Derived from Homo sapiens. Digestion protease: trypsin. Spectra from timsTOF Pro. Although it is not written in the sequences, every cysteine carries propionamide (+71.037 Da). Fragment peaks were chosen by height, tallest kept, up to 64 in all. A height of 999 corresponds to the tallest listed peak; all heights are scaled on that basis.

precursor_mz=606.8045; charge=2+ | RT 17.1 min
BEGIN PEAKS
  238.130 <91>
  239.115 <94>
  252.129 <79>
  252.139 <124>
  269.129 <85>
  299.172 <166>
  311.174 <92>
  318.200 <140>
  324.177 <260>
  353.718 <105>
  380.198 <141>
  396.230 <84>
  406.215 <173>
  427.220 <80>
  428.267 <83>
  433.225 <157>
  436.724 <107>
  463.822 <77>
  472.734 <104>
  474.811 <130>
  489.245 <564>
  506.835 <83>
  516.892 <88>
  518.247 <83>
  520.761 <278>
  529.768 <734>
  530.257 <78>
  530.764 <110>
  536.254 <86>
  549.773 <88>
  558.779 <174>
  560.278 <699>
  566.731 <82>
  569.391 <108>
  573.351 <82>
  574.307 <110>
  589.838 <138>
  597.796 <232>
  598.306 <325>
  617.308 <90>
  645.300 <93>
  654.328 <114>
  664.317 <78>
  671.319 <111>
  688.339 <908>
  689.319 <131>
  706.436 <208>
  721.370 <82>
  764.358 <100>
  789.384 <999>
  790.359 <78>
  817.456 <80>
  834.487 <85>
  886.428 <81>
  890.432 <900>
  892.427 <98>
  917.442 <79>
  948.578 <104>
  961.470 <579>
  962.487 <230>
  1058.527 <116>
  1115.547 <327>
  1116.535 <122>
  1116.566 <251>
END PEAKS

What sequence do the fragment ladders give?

The precursor appears at m/z 606.8045 with charge 2+; its neutral mass is 1211.594 Da.

y series | from C-terminus | start H2O + H+ (19.018):
y ion 489.245: +470.227 = unidentified residues
y ion 560.278: +71.033 = A
y ion 688.339: +128.061 = Q
y ion 789.384: +101.045 = T
y ion 890.432: +101.048 = T
y ion 961.470: +71.038 = A
y ion 1058.527: +97.057 = P
y ion 1115.547: +57.020 = G
Delta (MH+ - last y): 97.05 = P

Result: PGPATTQA{470.227}, incomplete where a mass is shown.

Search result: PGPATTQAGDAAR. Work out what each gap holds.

GDAAR weighs 470.224, for the gap of 470.227.
Calculated mass 1211.589 Da; observed 1211.594 Da.

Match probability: 99%
Marked peaks: b3 = 252.139, b5-H2O = 406.215, y10-NH3(2+) = 472.734, y5 = 489.245, y11-H2O(2+) = 520.761, y11(2+) = 529.768, y12-NH3(2+) = 549.773, y6 = 560.278, p-H2O(2+) = 597.796, y7-NH3 = 671.319, y7 = 688.339, b9-NH3 = 764.358, y8 = 789.384, y9 = 890.432, y10 = 961.470, y11 = 1058.527, y12 = 1115.547